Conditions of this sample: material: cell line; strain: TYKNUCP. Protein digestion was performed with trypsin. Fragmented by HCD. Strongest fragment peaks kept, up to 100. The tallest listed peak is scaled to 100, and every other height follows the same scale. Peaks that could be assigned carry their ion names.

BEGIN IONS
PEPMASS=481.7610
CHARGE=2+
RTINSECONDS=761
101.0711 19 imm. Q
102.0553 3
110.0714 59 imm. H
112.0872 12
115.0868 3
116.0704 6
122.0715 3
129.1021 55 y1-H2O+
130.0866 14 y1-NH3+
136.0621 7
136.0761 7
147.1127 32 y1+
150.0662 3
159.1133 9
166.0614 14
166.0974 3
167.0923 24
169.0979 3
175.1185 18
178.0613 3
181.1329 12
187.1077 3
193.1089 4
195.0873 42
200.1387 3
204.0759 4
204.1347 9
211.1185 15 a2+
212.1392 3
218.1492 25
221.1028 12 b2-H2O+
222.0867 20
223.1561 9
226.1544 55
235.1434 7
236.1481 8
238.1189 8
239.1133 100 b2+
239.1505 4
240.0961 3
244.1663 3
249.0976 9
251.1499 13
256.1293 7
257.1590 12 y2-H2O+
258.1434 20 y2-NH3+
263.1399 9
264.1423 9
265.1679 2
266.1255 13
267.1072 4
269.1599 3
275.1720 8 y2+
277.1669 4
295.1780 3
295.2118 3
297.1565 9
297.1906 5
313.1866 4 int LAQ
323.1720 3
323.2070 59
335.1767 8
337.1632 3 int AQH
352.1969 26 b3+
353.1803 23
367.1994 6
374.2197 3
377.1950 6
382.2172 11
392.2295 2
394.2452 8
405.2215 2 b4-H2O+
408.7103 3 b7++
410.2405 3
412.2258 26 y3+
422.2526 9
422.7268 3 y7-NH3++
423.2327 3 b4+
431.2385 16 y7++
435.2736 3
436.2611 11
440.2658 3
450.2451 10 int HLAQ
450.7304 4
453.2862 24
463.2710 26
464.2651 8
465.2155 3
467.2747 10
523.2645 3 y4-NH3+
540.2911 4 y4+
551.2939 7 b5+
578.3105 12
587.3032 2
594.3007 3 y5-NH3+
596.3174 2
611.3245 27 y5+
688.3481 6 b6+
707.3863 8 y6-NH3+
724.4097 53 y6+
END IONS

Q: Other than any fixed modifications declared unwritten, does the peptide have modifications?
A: No, there is none to report.

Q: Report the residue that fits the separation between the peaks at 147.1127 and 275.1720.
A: The gap equals 128.0593 and corresponds to glutamine (Q), which has a residue mass of 128.0586.

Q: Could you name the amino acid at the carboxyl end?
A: K = lysine.

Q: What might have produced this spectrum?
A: {"THLAQHQK": "99%"}